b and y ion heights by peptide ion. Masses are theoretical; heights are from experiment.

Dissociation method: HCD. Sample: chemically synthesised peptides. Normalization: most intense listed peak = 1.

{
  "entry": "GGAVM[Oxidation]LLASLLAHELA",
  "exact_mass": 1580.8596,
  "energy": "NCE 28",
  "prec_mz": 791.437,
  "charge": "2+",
  "msms": [[924.5149,1.00,"y(9)"],[1037.5990,0.81,"y(10)"],[658.3593,0.63,"b(7)"],[853.4778,0.59,"y(8)"],[545.2752,0.52,"b(6)"],[1150.6830,0.50,"y(11)"],[432.1911,0.44,"b(5)"],[540.2776,0.43,"y(5)"],[690.3712,0.42,"b(14)++"],[1297.7184,0.41,"y(12)"],[729.3964,0.39,"b(8)"],[469.2405,0.39,"y(4)"],[186.0873,0.37,"b(3)"],[285.1557,0.33,"b(4)"],[653.3617,0.32,"y(6)"],[766.4457,0.21,"y(7)"],[746.9133,0.20,"b(15)++"],[203.1390,0.10,"y(2)"],[698.8970,0.08,"y(13)++"],[625.8499,0.08,"b(13)++"],[816.4284,0.07,"b(9)"],[332.1816,0.07,"y(3)"]]
}

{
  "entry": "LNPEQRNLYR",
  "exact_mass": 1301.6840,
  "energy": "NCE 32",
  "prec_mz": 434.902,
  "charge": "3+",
  "msms": [[538.2858,1.00,"y(8)++"],[425.2381,0.27,"y(6)++"],[595.3073,0.14,"y(9)++"],[489.7594,0.13,"y(7)++"],[175.1190,0.09,"y(1)"],[228.1343,0.08,"b(2)"],[565.3093,0.03,"y(4)"],[338.1823,0.03,"y(2)"],[738.3893,0.01,"b(6)"],[369.6983,0.01,"b(6)++"],[451.2664,0.01,"y(3)"],[361.2088,0.01,"y(5)++"],[852.4323,0.01,"b(7)"],[849.4689,0.01,"y(6)"],[978.5115,0.01,"y(7)"]]
}

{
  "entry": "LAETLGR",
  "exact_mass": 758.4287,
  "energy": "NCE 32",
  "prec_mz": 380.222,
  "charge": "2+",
  "msms": [[575.3148,1.00,"y(5)"],[646.3519,0.97,"y(6)"],[446.2722,0.54,"y(4)"],[185.1284,0.35,"b(2)"],[232.1404,0.19,"y(2)"],[175.1190,0.17,"y(1)"],[345.2245,0.15,"y(3)"],[314.1711,0.02,"b(3)"],[415.2187,0.01,"b(4)"],[223.6397,0.01,"y(4)++"]]
}

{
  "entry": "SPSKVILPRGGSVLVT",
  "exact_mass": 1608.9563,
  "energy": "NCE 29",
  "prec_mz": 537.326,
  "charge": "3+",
  "msms": [[696.4221,1.00,"b(14)++"],[639.8801,0.73,"b(13)++"],[120.0655,0.41,"y(1)"],[745.9563,0.19,"b(15)++"],[219.1339,0.13,"y(2)"],[499.2875,0.10,"b(5)"],[590.3458,0.09,"b(12)++"],[400.2191,0.07,"b(4)"],[612.3715,0.05,"b(6)"],[185.0921,0.05,"b(2)"],[725.4556,0.04,"b(7)"],[1278.7528,0.03,"b(13)"],[272.1241,0.02,"b(3)"],[1391.8369,0.02,"b(14)"],[546.8298,0.01,"b(11)++"],[489.8084,0.01,"b(9)++"],[1179.6844,0.01,"b(12)"],[575.3399,0.01,"y(6)"],[363.2314,0.01,"b(7)++"],[332.2180,0.01,"y(3)"]]
}

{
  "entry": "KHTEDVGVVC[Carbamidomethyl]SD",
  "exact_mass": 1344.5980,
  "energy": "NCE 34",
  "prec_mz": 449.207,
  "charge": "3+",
  "msms": [[134.0448,1.00,"y(1)"],[866.4366,0.86,"b(8)"],[767.3682,0.75,"b(7)"],[221.0768,0.68,"y(2)"],[433.7220,0.29,"b(8)++"],[965.5051,0.16,"b(9)"],[710.3468,0.15,"b(6)"],[384.1878,0.14,"b(7)++"],[611.2784,0.13,"b(5)"],[266.1612,0.09,"b(2)"],[381.1075,0.07,"y(3)"],[306.1428,0.07,"b(5)++"],[483.2562,0.05,"b(9)++"],[496.2514,0.04,"b(4)"],[355.6770,0.04,"b(6)++"],[367.2088,0.04,"b(3)"]]
}

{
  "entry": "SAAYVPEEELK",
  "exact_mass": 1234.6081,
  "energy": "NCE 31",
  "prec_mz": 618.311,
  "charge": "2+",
  "msms": [[744.3774,1.00,"y(6)"],[230.1135,0.35,"b(3)"],[159.0764,0.27,"b(2)"],[843.4458,0.27,"y(7)"],[393.1768,0.16,"b(4)"],[1006.5092,0.15,"y(8)"],[1077.5463,0.09,"y(9)"],[372.6924,0.07,"y(6)++"],[389.2395,0.05,"y(3)"],[647.3246,0.04,"y(5)"],[147.1128,0.04,"y(1)"],[492.2453,0.04,"b(5)"],[518.2820,0.03,"y(4)"],[422.2266,0.03,"y(7)++"],[260.1969,0.03,"y(2)"]]
}

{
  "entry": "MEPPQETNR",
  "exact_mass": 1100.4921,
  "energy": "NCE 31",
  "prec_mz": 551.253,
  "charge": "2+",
  "msms": [[421.2118,1.00,"y(7)++"],[841.4163,0.17,"y(7)"],[372.6854,0.12,"y(6)++"],[744.3635,0.10,"y(6)"],[261.0904,0.06,"b(2)"],[647.3107,0.02,"y(5)"],[519.2521,0.01,"y(4)"],[390.2096,0.01,"y(3)"],[970.4589,0.01,"y(8)"],[175.1190,0.01,"y(1)"],[358.1431,0.01,"b(3)"],[324.1590,0.01,"y(5)++"]]
}

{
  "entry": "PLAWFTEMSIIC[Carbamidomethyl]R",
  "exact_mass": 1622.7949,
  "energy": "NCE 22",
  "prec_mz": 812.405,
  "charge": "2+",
  "msms": [[1156.5490,1.00,"y(9)"],[1009.4805,0.82,"y(8)"],[282.1812,0.80,"b(3)"],[468.2605,0.49,"b(4)"],[211.1441,0.40,"b(2)"],[1342.6283,0.40,"y(10)"],[1413.6654,0.37,"y(11)"],[615.3289,0.34,"b(5)"],[648.3497,0.33,"y(5)"],[448.2337,0.32,"y(3)"],[779.3903,0.30,"y(6)"],[908.4329,0.15,"y(7)"],[716.3766,0.15,"b(6)"],[561.3177,0.14,"y(4)"],[335.1496,0.13,"y(2)"],[175.1190,0.12,"y(1)"],[845.4192,0.12,"b(7)"],[976.4597,0.12,"b(8)"]]
}

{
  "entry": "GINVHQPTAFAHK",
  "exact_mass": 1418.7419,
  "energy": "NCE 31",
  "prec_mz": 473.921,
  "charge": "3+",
  "msms": [[625.3254,1.00,"y(11)++"],[771.4148,0.75,"y(7)"],[518.7698,0.63,"y(9)++"],[147.1128,0.50,"y(1)"],[171.1128,0.47,"b(2)"],[573.3143,0.38,"y(5)"],[284.1717,0.28,"y(2)"],[502.2773,0.23,"y(4)"],[355.2088,0.22,"y(3)"],[649.3416,0.18,"b(6)"],[568.3040,0.17,"y(10)++"],[285.1557,0.13,"b(3)"],[674.3621,0.13,"y(6)"],[386.2110,0.10,"y(7)++"],[899.4734,0.10,"y(8)"],[424.2247,0.10,"b(8)++"],[450.2403,0.09,"y(8)++"],[1036.5323,0.07,"y(9)"],[521.2831,0.06,"b(5)"]]
}

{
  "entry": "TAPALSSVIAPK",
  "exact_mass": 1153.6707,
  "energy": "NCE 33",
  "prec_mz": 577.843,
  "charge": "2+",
  "msms": [[491.8002,1.00,"y(10)++"],[814.5033,0.26,"y(8)"],[701.4192,0.24,"y(7)"],[244.1656,0.23,"y(2)"],[885.5404,0.22,"y(9)"],[982.5931,0.13,"y(10)"],[315.2027,0.11,"y(3)"],[173.0921,0.10,"b(2)"],[147.1128,0.09,"y(1)"],[614.3872,0.07,"y(6)"],[341.1819,0.03,"b(4)"],[270.1448,0.03,"b(3)"],[428.2867,0.02,"y(4)"],[527.3188,0.01,"y(11)++"]]
}

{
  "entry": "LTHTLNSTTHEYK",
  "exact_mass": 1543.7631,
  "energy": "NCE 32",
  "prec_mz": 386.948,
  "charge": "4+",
  "msms": [[310.1761,1.00,"y(2)"],[677.3253,0.97,"y(5)"],[576.2776,0.89,"y(4)"],[147.1128,0.74,"y(1)"],[439.2187,0.51,"y(3)"],[453.2456,0.49,"b(4)"],[288.6425,0.49,"y(4)++"],[979.4479,0.46,"y(8)"],[778.3730,0.41,"y(6)"],[352.1979,0.39,"b(3)"],[865.4050,0.37,"y(7)"],[339.1663,0.35,"y(5)++"],[433.2061,0.35,"y(7)++"],[215.1390,0.35,"b(2)"],[389.6901,0.24,"y(6)++"],[289.1399,0.23,"y(7)+++"],[444.2177,0.17,"y(11)+++"],[490.2276,0.10,"y(8)++"],[618.3044,0.10,"b(11)++"],[477.9003,0.07,"y(12)+++"],[597.2935,0.07,"y(10)++"],[566.3297,0.06,"b(5)"],[176.6026,0.05,"b(3)++"]]
}

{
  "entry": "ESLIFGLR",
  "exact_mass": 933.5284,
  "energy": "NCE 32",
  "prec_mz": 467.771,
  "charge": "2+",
  "msms": [[492.2929,1.00,"y(4)"],[605.3770,0.40,"y(5)"],[345.2245,0.31,"y(3)"],[718.4610,0.15,"y(6)"],[175.1190,0.10,"y(1)"],[217.0819,0.06,"b(2)"],[805.4930,0.04,"y(7)"],[330.1660,0.04,"b(3)"],[288.2030,0.02,"y(2)"],[303.1921,0.01,"y(5)++"],[246.6501,0.01,"y(4)++"],[443.2500,0.01,"b(4)"]]
}